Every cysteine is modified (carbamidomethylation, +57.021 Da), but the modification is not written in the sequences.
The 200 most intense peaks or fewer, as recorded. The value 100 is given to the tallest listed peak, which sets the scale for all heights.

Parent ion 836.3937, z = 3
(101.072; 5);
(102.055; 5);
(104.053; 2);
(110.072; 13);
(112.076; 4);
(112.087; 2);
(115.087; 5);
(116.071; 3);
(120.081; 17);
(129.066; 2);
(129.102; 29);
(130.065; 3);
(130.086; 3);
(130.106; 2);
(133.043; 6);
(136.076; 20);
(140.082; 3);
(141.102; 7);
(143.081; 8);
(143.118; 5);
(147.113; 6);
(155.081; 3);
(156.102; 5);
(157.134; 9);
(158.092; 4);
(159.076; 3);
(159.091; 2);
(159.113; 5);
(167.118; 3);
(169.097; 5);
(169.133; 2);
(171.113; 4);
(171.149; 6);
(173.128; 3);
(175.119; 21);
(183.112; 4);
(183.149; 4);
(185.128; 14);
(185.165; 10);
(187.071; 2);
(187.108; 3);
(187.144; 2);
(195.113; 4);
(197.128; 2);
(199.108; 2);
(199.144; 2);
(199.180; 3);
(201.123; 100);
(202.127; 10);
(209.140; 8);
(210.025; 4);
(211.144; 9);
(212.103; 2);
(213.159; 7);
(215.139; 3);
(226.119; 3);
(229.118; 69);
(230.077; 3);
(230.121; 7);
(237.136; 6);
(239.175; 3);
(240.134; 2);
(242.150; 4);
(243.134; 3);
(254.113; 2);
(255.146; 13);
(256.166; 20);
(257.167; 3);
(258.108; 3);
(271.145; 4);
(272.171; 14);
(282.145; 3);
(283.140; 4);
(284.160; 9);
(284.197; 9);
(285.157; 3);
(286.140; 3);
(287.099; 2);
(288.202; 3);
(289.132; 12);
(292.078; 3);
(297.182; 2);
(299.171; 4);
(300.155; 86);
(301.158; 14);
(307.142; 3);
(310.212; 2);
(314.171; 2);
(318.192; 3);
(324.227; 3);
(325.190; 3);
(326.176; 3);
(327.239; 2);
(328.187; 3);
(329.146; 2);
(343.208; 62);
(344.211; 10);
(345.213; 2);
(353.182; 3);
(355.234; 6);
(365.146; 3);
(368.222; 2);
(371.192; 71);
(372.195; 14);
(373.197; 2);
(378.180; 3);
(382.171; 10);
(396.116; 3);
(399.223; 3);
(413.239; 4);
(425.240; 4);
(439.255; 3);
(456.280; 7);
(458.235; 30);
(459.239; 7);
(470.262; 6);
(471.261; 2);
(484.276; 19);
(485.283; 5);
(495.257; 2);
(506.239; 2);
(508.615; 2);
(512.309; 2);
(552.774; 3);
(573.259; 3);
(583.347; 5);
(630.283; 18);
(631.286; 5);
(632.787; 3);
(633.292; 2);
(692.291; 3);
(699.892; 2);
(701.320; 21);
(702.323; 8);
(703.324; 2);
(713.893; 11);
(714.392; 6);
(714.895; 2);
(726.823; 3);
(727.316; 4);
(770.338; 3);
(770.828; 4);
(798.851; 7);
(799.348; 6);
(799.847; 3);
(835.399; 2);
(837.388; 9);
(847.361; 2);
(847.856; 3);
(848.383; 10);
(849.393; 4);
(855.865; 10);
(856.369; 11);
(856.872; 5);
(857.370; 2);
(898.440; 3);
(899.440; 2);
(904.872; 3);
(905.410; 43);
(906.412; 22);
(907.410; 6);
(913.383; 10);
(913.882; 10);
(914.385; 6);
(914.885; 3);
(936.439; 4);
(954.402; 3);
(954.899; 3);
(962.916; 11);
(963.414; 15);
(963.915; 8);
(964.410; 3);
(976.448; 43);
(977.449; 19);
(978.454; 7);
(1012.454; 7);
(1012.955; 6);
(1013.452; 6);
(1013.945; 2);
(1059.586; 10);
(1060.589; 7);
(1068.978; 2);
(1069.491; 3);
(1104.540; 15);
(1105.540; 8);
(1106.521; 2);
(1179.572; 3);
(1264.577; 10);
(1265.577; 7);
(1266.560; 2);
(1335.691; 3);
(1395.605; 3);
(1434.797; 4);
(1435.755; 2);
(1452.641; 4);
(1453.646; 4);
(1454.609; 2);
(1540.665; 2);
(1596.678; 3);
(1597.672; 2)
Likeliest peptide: DIAALVVDNGSGMCKAGFAGDDAPR (firm)
Mods: only the fixed ones
Elemental formula: C104H167N31O37S2
Calculated mass: 2506.1581 Da
Precursor mass error: +0.5 ppm
Protein's organism: Homo sapiens
Precursor neutral mass: 2506.159 Da
Order not shown by the fragments: D1-I2
Identified fragments: 101.072 int AG-CO; 104.053 immonium M; 112.087 immonium R-NH3; 115.087 int AA-CO; 120.081 immonium F; 129.066 int AG; 133.043 immonium C(cam); 141.102 int AP-CO; 143.081 int AA; 157.134 int IA-CO; 158.092 y1-NH3; 159.076 int DA-CO; 169.097 int AP; 171.149 int VV-CO; 175.119 y1; 185.128 int IA; 185.165 int LV-CO; 187.071 int DA; 199.144 int VV; 201.123 a2; 202.127 a2 13C; 213.159 int LV; 229.118 b2; 230.077 int DN; 230.121 b2 13C; 255.146 y2-NH3; 256.166 int IAA; 257.167 int IAA 13C; 272.171 y2; 282.145 b3-H2O; 284.197 int ALV; 287.099 int DNG; 289.132 int CK; 292.078 int MC; 300.155 b3; 301.158 b3 13C; 314.171 int VVD; 329.146 int VDN; 343.208 y3; 344.211 y3 13C; 345.213 y3 13C2; 353.182 b4-H2O; 355.234 int AALV; 371.192 b4; 372.195 b4 13C; 373.197 b4 13C2; 456.280 a5; 458.235 y4; 459.239 y4 13C; 484.276 b5; 485.283 b5 13C; 552.774 y11(2+); 573.259 y5; 583.347 b6; 630.283 y6; 631.286 y6 13C; 632.787 y12(2+); 633.292 y12(2+) 13C; 701.320 y7; 702.323 y7 13C; 703.324 y7 13C2; 726.823 y14(2+); 770.338 y15(2+); 798.851 y16(2+); 799.348 y16(2+) 13C; 799.847 y16(2+) 13C2; 847.361 y17-NH3(2+); 847.856 y17-NH3(2+) 13C; 848.383 y8; 849.393 y8 13C; 855.865 y17(2+); 856.369 y17(2+) 13C; 856.872 y17(2+) 13C2; 857.370 y17(2+) 13C3; 904.872 y18-NH3(2+); 905.410 y9; 906.412 y9 13C; 907.410 y9 13C2; 913.383 y18(2+); 913.882 y18(2+) 13C; 914.385 y18(2+) 13C2; 914.885 y18(2+) 13C3; 954.402 y19-NH3(2+); 954.899 y19-NH3(2+) 13C; 962.916 y19(2+); 963.414 y19(2+) 13C; 963.915 y19(2+) 13C2; 964.410 y19(2+) 13C3; 976.448 y10; 977.449 y10 13C; 978.454 y10 13C2; 1012.454 y20(2+); 1012.955 y20(2+) 13C; 1013.452 y20(2+) 13C2; 1013.945 y20(2+) 13C3; 1104.540 y11; 1105.540 y11 13C; 1264.577 y12; 1265.577 y12 13C; 1395.605 y13; 1452.641 y14; 1453.646 y14 13C; 1596.678 y16; 1597.672 y16 13C

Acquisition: The specimen is from Homo sapiens. Experimental condition: material: peripheral blood mononuclear cells; treatment: untreated control; extract: cytoplasmic proteins; method: LC-MS/MS, Q Exactive. The data were collected using HCD fragmentation.